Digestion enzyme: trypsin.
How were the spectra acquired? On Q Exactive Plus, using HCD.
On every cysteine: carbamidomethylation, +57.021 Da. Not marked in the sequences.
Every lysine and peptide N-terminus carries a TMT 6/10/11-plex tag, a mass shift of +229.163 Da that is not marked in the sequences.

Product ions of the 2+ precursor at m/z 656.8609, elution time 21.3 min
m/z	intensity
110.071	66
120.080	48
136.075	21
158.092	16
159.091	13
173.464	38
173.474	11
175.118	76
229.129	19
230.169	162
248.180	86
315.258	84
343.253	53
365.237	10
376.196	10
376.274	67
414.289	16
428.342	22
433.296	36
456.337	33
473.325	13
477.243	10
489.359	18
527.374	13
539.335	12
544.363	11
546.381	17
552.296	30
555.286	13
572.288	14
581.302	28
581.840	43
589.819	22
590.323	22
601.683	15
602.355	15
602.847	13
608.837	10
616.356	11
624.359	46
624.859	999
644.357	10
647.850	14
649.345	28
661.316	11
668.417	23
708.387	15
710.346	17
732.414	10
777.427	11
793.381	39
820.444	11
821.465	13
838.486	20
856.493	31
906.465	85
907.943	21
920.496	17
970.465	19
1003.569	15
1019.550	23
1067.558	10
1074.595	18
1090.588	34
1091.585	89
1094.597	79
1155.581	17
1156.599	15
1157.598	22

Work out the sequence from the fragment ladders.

The neutral mass of the precursor (m/z 656.8609, 2+) is 1311.707 Da.

Reading from the C-terminal end, the y series starts at water plus a proton (19.018):
y1 175.118: +156.100 = R
y(n) 581.302: +406.184 = a gap that this step does not resolve
y(n) 710.346: +129.044 = E
y(n) 970.465: +260.119 = a mass that would fit L/I + M(+15.99), or P + Y
From the last y ion to the whole peptide (MH+): 342.25 = L/I with the terminal +229.16

For the b series, read from the N-terminus and start from a proton (1.007):
b1 343.253: +342.246 = L/I with the terminal +229.16
b2 456.337: +113.084 = L/I
b4 732.414: +276.077 = a mass that would fit E + M(+15.99)
b6 920.496: +188.082 = a mass that would fit S + T
b7 1067.558: +147.062 = F
The last b ion falls 227.15 short of MH+ minus water, which corresponds to a mass that would fit A + R, or L/I + N, or Q + V

Across the two ladders, b 456.337 to the complement of y 710.346: 147.04 = M(+15.99)
Across the two ladders, b 1067.558 to the complement of y 175.118: 71.05 = A

That gives LLM(+15.99)E{188.082}FAR; these steps do not settle the rest. L stands for leucine or isoleucine, which have the same mass.

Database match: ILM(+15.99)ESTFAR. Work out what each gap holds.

ST weighs 188.080, for the gap of 188.082.
The whole peptide comes to 1311.706 Da, against 1311.707 measured.

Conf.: very strong, 99%
Peak identities: 120.080 imm. F; 158.092 y1-NH3; 175.118 y1; 229.129 y2-NH3; 230.169 whole tag; 315.258 a1; 343.253 b1; 376.196 y3-NH3; 428.342 a2; 456.337 b2; 477.243 y4-NH3; 581.302 y5; 624.859 parent-CH4SO^2; 647.850 parent-H2O^2; 668.417 b4-CH4SO; 710.346 y6; 732.414 b4; 793.381 y7-CH4SO; 856.493 b6-CH4SO; 906.465 y8-CH4SO; 920.496 b6; 970.465 y8; 1003.569 b7-CH4SO; 1067.558 b7; 1074.595 b8-CH4SO